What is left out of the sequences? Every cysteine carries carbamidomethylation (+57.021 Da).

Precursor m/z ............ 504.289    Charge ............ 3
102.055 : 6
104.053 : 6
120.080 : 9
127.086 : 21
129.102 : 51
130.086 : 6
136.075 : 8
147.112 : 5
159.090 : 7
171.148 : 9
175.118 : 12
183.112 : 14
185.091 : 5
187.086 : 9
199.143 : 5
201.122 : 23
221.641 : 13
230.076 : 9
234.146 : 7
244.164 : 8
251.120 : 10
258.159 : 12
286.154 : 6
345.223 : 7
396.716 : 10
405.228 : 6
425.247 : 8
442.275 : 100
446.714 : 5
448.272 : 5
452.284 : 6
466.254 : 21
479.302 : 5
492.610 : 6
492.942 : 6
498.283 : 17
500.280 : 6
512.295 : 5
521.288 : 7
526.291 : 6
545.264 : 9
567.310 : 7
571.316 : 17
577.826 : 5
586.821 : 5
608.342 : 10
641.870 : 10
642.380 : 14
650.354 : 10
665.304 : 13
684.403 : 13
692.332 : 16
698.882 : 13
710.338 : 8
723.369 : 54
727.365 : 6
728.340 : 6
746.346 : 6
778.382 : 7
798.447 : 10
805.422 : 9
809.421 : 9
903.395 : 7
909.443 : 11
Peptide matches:
- EVKIDKNLEPGLR (prob. 0.99)
Modifications: none
Formula: C66H115N19O21
Matched intensity: 36%
Bonds covered: 9 of 12
Protein: 28S rRNA (uridine-N(3))-methyltransferase (SPOUT1, Q5T280)
Position in protein: 214-226
Taxon: Homo sapiens
Measured neutral mass: 1509.845 Da
Ions assigned:
102.055 : 6 [a1]
104.053 : 6 [unassigned]
120.080 : 9 [unassigned]
127.086 : 21 [unassigned]
129.102 : 51 [unassigned]
130.086 : 6 [unassigned]
136.075 : 8 [unassigned]
147.112 : 5 [unassigned]
159.090 : 7 [unassigned]
171.148 : 9 [unassigned]
175.118 : 12 [y1]
183.112 : 14 [unassigned]
185.091 : 5 [unassigned]
187.086 : 9 [unassigned]
199.143 : 5 [unassigned]
201.122 : 23 [a2]
221.641 : 13 [y4++]
230.076 : 9 [unassigned]
234.146 : 7 [unassigned]
244.164 : 8 [unassigned]
251.120 : 10 [unassigned]
258.159 : 12 [unassigned]
286.154 : 6 [unassigned]
345.223 : 7 [y3]
396.716 : 10 [unassigned]
405.228 : 6 [b7-H2O++]
425.247 : 8 [y4-NH3]
442.275 : 100 [y4]
446.714 : 5 [unassigned]
448.272 : 5 [unassigned]
452.284 : 6 [b4-H2O]
466.254 : 21 [unassigned]
479.302 : 5 [unassigned]
492.610 : 6 [unassigned]
492.942 : 6 [unassigned]
498.283 : 17 [parent-H2O+++]
500.280 : 6 [unassigned]
512.295 : 5 [unassigned]
521.288 : 7 [y9++]
526.291 : 6 [b9-H2O++]
545.264 : 9 [unassigned]
567.310 : 7 [b5-H2O]
571.316 : 17 [y5]
577.826 : 5 [y10++]
586.821 : 5 [unassigned]
608.342 : 10 [unassigned]
641.870 : 10 [y11++]
642.380 : 14 [unassigned]
650.354 : 10 [unassigned]
665.304 : 13 [unassigned]
684.403 : 13 [y6]
692.332 : 16 [unassigned]
698.882 : 13 [unassigned]
710.338 : 8 [unassigned]
723.369 : 54 [unassigned]
727.365 : 6 [unassigned]
728.340 : 6 [unassigned]
746.346 : 6 [unassigned]
778.382 : 7 [unassigned]
798.447 : 10 [y7]
805.422 : 9 [unassigned]
809.421 : 9 [unassigned]
903.395 : 7 [unassigned]
909.443 : 11 [unassigned]

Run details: Sampled organism(s): Homo sapiens. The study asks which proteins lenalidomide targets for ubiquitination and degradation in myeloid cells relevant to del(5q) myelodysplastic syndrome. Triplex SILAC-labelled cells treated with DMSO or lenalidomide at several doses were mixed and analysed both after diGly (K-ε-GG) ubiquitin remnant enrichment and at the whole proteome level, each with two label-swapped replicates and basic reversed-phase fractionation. Experimental condition: extract: whole proteome; method: triplex SILAC (light/medium/heavy), basic reversed-phase fractionation, Q Exactive; silac mix: light lenalidomide 1 uM, medium lenalidomide 10 uM, heavy DMSO; fraction: 21. Proteolytic enzyme: trypsin. Tandem mass spectra were obtained by HCD.